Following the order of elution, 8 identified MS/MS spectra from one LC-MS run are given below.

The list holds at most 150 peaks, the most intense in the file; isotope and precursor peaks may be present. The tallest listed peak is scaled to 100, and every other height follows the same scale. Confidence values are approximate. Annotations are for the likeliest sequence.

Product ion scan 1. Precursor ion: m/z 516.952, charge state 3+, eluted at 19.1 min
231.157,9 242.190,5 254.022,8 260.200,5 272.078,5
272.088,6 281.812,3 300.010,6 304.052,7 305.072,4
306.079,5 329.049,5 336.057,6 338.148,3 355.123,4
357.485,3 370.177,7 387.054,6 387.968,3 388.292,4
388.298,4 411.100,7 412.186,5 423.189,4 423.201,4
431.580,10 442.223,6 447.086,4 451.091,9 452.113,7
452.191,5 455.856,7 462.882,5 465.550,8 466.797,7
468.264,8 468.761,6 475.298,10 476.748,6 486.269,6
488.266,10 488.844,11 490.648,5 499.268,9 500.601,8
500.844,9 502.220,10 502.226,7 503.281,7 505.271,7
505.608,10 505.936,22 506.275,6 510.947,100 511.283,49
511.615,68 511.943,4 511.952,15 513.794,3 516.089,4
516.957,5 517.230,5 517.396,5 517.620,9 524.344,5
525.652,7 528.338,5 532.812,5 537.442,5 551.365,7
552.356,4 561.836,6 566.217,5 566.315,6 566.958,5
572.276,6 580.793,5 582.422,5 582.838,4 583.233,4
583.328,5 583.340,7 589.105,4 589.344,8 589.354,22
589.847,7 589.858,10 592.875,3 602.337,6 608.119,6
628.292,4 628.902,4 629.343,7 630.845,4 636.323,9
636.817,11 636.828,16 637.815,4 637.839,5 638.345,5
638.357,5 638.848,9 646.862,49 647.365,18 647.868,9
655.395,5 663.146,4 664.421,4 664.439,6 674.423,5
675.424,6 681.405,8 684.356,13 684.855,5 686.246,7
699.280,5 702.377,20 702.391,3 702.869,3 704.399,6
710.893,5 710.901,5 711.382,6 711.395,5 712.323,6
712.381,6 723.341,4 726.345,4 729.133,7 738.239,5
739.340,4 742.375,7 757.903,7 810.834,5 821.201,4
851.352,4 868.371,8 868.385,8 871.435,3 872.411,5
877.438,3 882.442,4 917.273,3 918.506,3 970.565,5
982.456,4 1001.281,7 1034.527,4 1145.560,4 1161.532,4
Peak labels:
260.200 → y2 +LK
388.298 → y3 +K
551.365 → y4 +Y
664.439 → y5 +L
475.298 → y7++ +RE
532.812 → y8++ +D
589.354 → y9++ +L
646.862 → y10++ +D
431.580 → y10+++
710.893 → y11++ +Q
638.345 → y10-NH3++
702.377 → y11-NH3++
355.123 → b3-NH3
583.233 → b5-NH3
739.340 → b6-NH3
370.177 → b6-NH3++
868.385 → b7-NH3
572.276 → b9-H2O++
636.323 → b10-H2O++
636.817 → b10-NH3++
510.947 → precursor-H2O+++
516.957 → precursor+++
511.283 → precursor-H2O+++ M+1
511.615 → precursor-H2O+++ M+2
511.952 → precursor-H2O+++ M+3
589.858 → y9++ M+1
647.365 → y10++ M+1
647.868 → y10++ M+2
711.395 → y11++ M+1
Best match: QQDLDRELYKLK
Chance of being right: 0.99
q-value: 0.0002 | Residues whose order the peaks leave open: R6-E7, L11-K12

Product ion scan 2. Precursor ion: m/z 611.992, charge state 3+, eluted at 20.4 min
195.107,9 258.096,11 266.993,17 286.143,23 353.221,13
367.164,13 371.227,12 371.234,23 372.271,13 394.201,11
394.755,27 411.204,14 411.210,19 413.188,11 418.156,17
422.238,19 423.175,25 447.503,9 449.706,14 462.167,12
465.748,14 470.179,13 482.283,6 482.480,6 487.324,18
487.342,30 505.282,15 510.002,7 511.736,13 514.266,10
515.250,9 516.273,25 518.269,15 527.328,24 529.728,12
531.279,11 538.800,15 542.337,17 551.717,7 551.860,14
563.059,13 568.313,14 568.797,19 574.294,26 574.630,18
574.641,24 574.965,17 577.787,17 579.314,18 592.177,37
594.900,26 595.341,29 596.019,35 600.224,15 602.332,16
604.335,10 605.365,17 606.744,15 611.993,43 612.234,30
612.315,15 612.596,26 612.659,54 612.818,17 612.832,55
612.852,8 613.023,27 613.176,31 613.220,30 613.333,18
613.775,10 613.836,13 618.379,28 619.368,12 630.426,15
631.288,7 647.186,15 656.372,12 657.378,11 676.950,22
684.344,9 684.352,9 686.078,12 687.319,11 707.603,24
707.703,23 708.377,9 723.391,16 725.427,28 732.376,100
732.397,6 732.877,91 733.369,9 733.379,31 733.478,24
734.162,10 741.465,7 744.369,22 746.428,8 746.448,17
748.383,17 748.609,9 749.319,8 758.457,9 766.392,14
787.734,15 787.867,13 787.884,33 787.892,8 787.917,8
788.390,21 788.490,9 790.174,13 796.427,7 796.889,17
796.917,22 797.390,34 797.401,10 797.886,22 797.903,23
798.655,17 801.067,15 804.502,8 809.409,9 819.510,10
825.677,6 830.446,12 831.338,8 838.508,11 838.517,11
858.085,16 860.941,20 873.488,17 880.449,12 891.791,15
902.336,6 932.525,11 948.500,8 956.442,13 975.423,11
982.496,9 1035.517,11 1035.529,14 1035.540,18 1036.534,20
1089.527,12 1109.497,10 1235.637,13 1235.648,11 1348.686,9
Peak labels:
487.342 → y4
618.379 → y5 +M
746.448 → y6 +Q
948.500 → y8 +SD
1035.529 → y9 +S
518.269 → y9++
1235.637 → y11 +TV
732.376 → y13++ +PM
796.889 → y14++ +E
860.941 → y15++ +K
574.294 → y15+++
371.227 → b3 +LKE
830.446 → b15++
422.238 → y7-H2O++
465.748 → y8-H2O++
1348.686 → y12-H2O
787.884 → y14-H2O++
353.221 → b3-H2O
611.993 → precursor+++
574.630 → y15+++ M+1
574.965 → y15+++ M+2
732.877 → y13++ M+1
733.379 → y13++ M+2
788.390 → y14-H2O++ M+1
Best match: LKEPMTVSSDQMAKLR
Chance of being right: 0.99
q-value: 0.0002 | Residues whose order the peaks leave open: P4-M5, T6-V7, S9-D10, A13-L15

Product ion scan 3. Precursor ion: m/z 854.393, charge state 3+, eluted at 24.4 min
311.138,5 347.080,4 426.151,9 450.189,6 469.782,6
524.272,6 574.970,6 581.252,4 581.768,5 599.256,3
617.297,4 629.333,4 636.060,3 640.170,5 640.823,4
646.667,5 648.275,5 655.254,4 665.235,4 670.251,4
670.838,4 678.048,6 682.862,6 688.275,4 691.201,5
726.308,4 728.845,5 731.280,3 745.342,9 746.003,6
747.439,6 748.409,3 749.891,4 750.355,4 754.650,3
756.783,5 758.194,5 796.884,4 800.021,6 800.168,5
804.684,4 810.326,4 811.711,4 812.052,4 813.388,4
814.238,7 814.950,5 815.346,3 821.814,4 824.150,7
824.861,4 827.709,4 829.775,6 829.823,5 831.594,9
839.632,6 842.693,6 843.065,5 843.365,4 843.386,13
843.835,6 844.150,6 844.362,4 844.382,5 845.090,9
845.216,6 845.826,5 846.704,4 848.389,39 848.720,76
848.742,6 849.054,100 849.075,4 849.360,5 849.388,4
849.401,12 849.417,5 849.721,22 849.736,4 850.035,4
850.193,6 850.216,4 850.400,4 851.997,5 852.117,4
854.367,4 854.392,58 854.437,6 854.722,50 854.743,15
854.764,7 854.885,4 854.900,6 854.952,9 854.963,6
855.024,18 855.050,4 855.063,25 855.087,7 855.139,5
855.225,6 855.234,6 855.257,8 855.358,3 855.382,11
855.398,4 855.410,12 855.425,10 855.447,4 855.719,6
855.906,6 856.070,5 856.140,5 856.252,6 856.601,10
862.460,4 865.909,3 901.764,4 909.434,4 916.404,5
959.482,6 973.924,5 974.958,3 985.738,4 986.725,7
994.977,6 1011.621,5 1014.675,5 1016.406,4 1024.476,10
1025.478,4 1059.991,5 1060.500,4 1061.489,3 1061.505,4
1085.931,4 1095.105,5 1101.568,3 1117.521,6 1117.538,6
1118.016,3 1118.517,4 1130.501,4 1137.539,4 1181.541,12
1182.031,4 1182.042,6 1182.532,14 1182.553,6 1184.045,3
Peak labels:
862.460 → y7
959.482 → y8 +P
865.909 → y15++
909.434 → y16++ +S
1024.476 → y18++ +TE
1059.991 → y19++ +A
1117.521 → y20++ +D
1181.541 → y22++ +GA
811.711 → y23+++ +A
311.138 → b4-NH3
726.308 → b8-H2O
848.389 → precursor-H2O+++
848.720 → precursor-NH3+++
854.392 → precursor+++
812.052 → y23+++ M+1
849.054 → precursor-NH3+++ M+1
849.388 → precursor-NH3+++ M+2
854.722 → precursor+++ M+1
1060.500 → y19++ M+1
1118.016 → y20++ M+1
1118.517 → y20++ M+2
1182.042 → y22++ M+1
1182.553 → y22++ M+2
Best match: QAGADATESFEDVGHSPDAREMLK
Chance of being right: 0.90
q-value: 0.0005 | Residues whose order the peaks leave open: G3-A4, T7-E8, F10-S16, D18-K24

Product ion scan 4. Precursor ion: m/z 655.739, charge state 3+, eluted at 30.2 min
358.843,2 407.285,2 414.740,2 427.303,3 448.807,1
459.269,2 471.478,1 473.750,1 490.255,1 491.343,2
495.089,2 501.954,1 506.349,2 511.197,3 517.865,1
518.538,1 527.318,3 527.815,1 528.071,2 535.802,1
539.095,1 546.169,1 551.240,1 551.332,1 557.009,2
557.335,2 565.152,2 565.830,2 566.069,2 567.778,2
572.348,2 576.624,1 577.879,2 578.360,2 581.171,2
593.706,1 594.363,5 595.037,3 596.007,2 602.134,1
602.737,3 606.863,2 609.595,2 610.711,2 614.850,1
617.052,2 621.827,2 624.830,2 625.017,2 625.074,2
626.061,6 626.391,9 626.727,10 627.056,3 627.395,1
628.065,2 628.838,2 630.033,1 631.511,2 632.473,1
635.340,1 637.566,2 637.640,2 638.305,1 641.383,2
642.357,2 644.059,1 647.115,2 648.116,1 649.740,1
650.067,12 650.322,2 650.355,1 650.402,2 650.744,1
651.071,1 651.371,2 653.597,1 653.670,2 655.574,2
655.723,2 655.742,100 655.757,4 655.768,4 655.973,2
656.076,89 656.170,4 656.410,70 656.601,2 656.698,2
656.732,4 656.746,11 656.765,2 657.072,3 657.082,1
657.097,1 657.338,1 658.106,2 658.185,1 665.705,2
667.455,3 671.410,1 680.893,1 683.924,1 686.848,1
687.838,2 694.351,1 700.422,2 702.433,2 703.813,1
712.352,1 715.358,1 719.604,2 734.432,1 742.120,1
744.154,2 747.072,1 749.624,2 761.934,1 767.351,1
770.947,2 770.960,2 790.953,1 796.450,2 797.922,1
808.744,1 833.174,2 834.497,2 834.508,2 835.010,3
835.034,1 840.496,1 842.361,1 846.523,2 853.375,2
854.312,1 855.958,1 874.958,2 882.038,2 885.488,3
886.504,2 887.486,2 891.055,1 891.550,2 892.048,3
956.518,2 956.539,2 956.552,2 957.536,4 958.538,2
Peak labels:
459.269 → y4
572.348 → y5 +I
700.422 → y6 +Q
414.740 → y7++ +Q
885.488 → y8 +G
956.518 → y9 +A
834.497 → y15++
891.055 → y16++ +L
594.363 → y16+++
667.455 → b6
448.807 → b8++ +KT
761.934 → y14-NH3++
882.038 → y16-H2O++
649.740 → precursor-H2O+++
650.067 → precursor-NH3+++
655.742 → precursor+++
650.402 → precursor-NH3+++ M+1
891.550 → y16++ M+1
892.048 → y16++ M+2
Best match: ALLKQLKTLAGQQIRNVA
Chance of being right: 0.90
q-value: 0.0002 | Residues whose order the peaks leave open: A1-L2, K4-L6, K7-T8, R15-A18

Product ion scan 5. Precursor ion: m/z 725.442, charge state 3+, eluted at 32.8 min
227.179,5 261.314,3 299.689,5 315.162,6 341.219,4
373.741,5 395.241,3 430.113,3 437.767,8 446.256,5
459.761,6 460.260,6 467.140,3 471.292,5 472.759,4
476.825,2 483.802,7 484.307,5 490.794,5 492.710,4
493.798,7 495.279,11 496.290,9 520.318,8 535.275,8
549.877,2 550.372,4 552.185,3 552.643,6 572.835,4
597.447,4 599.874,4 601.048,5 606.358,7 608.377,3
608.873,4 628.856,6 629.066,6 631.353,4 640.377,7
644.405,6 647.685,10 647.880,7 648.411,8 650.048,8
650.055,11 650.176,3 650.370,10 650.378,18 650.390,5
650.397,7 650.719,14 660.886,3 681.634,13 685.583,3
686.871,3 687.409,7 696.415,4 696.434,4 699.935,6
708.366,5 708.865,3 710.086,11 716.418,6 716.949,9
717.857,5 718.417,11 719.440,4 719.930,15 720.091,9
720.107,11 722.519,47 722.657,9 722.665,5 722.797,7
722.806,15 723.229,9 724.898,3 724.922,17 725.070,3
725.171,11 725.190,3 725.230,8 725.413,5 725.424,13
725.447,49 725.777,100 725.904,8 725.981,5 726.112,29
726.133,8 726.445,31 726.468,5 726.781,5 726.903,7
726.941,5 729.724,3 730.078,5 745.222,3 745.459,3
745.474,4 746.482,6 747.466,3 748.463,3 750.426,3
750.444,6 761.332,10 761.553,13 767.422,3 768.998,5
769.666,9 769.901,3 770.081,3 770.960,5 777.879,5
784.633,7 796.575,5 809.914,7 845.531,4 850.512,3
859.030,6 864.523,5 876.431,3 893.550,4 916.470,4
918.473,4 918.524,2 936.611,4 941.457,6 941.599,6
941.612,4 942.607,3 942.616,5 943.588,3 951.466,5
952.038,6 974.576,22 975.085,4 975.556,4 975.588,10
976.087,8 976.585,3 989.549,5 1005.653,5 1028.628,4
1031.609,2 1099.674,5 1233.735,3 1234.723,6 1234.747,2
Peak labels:
520.318 → y4
745.474 → y6 +PK
941.599 → y8 +PV
471.292 → y8++
1099.674 → y10 +SA
599.874 → y11++ +V
974.576 → y19++
650.055 → y19+++
227.179 → b2 +LI
648.411 → b6
1233.735 → b13
395.241 → b8-NH3++
572.835 → b12-H2O++
608.377 → b13-H2O++
608.873 → b13-NH3++
719.440 → precursor-H2O+++
725.447 → precursor+++
725.777 → precursor+++ M+1
726.112 → precursor+++ M+2
726.445 → precursor+++ M+3
942.607 → y8 M+1
975.085 → y19++ M+1
1234.747 → b13 M+1
Best match: LIPAPRGTGIVSAPVPKKLLM(ox)
Chance of being right: 0.90
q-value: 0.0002 | Residues whose order the peaks leave open: P3-R6, G7-I10, S12-A13, P14-V15, P16-K17, K18-M21

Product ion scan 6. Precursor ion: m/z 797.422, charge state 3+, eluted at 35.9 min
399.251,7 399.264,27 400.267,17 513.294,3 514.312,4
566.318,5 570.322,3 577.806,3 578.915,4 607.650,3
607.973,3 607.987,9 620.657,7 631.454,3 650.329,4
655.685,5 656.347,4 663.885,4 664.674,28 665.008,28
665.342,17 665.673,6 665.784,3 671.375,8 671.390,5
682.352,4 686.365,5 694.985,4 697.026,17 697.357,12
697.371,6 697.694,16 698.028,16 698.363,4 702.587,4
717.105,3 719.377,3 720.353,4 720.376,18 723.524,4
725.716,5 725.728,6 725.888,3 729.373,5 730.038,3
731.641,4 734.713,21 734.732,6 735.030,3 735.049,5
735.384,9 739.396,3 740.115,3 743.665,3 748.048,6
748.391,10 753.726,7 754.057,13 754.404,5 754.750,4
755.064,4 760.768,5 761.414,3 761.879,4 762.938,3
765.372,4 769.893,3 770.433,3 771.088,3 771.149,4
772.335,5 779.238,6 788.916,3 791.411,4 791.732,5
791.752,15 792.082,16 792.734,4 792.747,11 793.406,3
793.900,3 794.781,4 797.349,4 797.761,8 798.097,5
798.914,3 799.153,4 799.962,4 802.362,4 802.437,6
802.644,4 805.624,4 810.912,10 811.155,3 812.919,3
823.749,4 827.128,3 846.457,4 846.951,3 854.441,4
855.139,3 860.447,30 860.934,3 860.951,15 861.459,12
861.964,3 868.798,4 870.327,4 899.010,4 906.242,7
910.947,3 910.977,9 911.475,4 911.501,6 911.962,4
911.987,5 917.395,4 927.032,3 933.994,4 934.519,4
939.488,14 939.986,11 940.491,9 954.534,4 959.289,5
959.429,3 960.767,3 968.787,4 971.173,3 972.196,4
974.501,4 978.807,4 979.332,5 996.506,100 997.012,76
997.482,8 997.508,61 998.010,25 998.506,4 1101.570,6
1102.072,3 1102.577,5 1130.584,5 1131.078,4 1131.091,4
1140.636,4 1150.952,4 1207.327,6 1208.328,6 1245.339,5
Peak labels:
399.264 → y4
513.294 → y5 +N
570.322 → y6 +G
671.375 → y7 +T
770.433 → y8 +V
810.912 → b15++
860.447 → b16++ +V
910.977 → b17++ +T
939.488 → b18++ +G
996.506 → b19++ +N
1101.570 → b21++ +PL
934.519 → y19-H2O++
791.411 → precursor-H2O+++
791.752 → precursor-NH3+++
792.082 → precursor-NH3+++ M+1
860.951 → b16++ M+1
861.459 → b16++ M+2
861.964 → b16++ M+3
911.475 → b17++ M+1
939.986 → b18++ M+1
940.491 → b18++ M+2
997.012 → b19++ M+1
997.508 → b19++ M+2
998.010 → b19++ M+3
1102.072 → b21++ M+1
1102.577 → b21++ M+2
Best match: NFRSISKAM(ox)VENGGLVTGNPLGI
Chance of being right: 0.90
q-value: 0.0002 | Residues whose order the peaks leave open: N1-L15, P20-L21, G22-I23

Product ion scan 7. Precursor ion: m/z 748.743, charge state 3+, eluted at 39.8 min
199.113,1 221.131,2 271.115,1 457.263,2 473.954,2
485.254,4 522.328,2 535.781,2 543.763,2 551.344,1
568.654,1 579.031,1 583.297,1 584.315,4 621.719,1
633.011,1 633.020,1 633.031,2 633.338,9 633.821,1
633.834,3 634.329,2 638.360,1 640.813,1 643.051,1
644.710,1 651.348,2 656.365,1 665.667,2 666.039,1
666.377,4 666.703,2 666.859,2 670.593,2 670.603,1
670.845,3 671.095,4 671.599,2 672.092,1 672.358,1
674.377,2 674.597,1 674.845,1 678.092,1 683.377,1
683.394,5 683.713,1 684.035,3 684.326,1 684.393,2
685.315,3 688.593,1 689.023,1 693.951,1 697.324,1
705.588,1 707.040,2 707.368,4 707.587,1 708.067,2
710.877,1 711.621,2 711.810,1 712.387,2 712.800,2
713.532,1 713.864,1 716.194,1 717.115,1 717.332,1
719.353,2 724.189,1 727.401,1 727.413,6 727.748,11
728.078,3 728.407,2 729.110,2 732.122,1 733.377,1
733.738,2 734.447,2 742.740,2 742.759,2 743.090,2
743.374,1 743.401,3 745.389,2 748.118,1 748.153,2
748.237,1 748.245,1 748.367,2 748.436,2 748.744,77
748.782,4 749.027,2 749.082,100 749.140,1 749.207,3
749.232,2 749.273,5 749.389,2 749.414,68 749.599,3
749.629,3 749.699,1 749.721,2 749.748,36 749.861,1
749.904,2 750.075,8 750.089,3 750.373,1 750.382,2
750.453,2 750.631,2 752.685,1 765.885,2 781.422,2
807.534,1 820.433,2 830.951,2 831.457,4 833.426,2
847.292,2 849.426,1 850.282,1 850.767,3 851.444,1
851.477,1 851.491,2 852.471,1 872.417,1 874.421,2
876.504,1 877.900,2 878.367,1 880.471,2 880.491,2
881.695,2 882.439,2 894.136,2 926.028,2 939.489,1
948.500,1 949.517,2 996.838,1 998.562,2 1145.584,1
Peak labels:
633.338 → y11++
781.422 → y14++ +PAK
830.951 → y15++ +V
880.491 → y16++ +V
633.020 → y17+++ +H
998.562 → y18++ +V
666.039 → y18+++
485.254 → b4
584.315 → b5 +V
683.394 → b6 +V
851.491 → b8 +PA
876.504 → b16++
926.028 → b17++ +V
221.131 → a2
727.413 → precursor-CH4SO+++
742.740 → precursor-H2O+++
748.744 → precursor+++
633.834 → y11++ M+1
727.748 → precursor-CH4SO+++ M+1
728.078 → precursor-CH4SO+++ M+2
728.407 → precursor-CH4SO+++ M+3
749.082 → precursor+++ M+1
Best match: TFVHVVPAKPEGTFKLVDM(ox)L
Chance of being right: 0.90
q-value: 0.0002 | Residues whose order the peaks leave open: T1-F2, P7-A8, P10-L16, D18-L20

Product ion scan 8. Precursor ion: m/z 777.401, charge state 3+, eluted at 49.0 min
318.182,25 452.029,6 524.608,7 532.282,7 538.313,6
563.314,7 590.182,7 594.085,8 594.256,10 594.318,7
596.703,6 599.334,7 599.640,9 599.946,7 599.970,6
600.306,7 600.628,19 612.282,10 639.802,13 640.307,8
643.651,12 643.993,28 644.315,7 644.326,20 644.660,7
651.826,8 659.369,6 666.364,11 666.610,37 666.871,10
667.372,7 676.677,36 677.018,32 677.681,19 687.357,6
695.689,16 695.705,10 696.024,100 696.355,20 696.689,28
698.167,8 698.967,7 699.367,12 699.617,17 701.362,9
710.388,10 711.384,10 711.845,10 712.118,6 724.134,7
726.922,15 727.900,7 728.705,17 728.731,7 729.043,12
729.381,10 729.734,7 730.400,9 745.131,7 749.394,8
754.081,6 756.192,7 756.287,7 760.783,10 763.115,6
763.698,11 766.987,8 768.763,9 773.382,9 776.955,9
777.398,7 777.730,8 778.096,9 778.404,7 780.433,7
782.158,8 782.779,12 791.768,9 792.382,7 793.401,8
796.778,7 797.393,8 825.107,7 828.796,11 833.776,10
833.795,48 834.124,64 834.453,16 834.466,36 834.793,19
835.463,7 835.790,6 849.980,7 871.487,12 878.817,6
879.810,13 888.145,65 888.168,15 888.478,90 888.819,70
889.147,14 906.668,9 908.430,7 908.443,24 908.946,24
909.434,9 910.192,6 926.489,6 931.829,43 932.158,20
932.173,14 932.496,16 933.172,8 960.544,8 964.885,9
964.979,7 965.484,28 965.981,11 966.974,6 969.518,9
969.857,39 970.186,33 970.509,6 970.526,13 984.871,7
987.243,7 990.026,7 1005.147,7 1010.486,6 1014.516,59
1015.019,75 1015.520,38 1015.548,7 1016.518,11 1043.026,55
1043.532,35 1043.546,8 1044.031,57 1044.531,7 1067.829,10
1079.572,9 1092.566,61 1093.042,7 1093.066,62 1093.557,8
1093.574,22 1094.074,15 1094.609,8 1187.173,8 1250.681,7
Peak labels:
1044.031 → y18++
696.355 → y18+++
639.802 → b10++
793.401 → b13++ +PPI
908.443 → b15++ +TE
964.979 → b16++ +L
1014.516 → b17++ +V
1043.026 → b18++ +G
1092.566 → b19++ +V
777.398 → precursor+++
640.307 → b10++ M+1
696.689 → y18+++ M+1
777.730 → precursor+++ M+1
908.946 → b15++ M+1
1015.019 → b17++ M+1
1015.520 → b17++ M+2
1043.532 → b18++ M+1
1044.531 → y18++ M+1
1093.066 → b19++ M+1
1093.574 → b19++ M+2
1094.074 → b19++ M+3
Best match: SRYEEFMVHVPPITELVGVQ
Chance of being right: 0.90
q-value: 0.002 | Residues whose order the peaks leave open: S1-R2, Y3-V10, P11-I13, T14-E15

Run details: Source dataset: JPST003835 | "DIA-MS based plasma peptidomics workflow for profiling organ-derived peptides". Source species: Mus musculus. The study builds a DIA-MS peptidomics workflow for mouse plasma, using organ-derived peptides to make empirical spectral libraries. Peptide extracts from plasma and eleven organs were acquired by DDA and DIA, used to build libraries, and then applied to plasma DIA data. Conditions of this sample: material: liver; extract: endogenous peptide extract. Data were acquired on peptides that had not been treated with a protease. Measured on timsTOF HT.